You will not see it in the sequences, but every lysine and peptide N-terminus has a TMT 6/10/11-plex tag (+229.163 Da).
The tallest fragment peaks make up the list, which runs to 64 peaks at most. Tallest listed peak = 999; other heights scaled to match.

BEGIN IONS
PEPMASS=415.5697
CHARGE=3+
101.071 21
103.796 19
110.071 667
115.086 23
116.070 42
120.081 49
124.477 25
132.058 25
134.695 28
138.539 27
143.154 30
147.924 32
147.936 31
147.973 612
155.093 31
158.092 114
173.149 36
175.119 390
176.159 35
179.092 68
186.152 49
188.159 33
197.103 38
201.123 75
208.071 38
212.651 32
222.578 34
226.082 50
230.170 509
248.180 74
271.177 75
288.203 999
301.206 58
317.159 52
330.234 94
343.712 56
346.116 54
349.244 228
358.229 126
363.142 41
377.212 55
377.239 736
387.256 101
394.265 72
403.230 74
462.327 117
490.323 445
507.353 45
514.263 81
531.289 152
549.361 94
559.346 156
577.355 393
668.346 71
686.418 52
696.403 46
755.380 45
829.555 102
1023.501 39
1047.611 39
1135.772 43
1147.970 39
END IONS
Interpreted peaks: 101.071 [Imm-Q] | 110.071 [Imm-H] | 120.081 [Imm-F] | 158.092 [y1-NH3] | 175.119 [y1] | 201.123 [int. IS] | 230.170 [whole tag] | 271.177 [y2-NH3] | 288.203 [y2] | 349.244 [a1] | 377.239 [b1] | 403.230 [y3] | 462.327 [a2] | 490.323 [b2] | 514.263 [y4-NH3] | 531.289 [y4] | 549.361 [a3] | 559.346 [b3-H2O] | 577.355 [b3] | 668.346 [y5] | 696.403 [b4-H2O] | 755.380 [y6]
Proposed peptides:
1. FISHQDIR: 99%
PTMs: only the fixed ones; Calculated monoisotopic mass: 1243.6876 Da; Backbone bonds with an ion: 7 of 7; Order taken from the database: none

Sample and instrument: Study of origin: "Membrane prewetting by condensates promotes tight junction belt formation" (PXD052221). Organism of origin: Canis lupus familiaris. Recorded for this sample: strain: MDCK-II. Protein cleavage by trypsin. Acquisition was done on Orbitrap Fusion Lumos.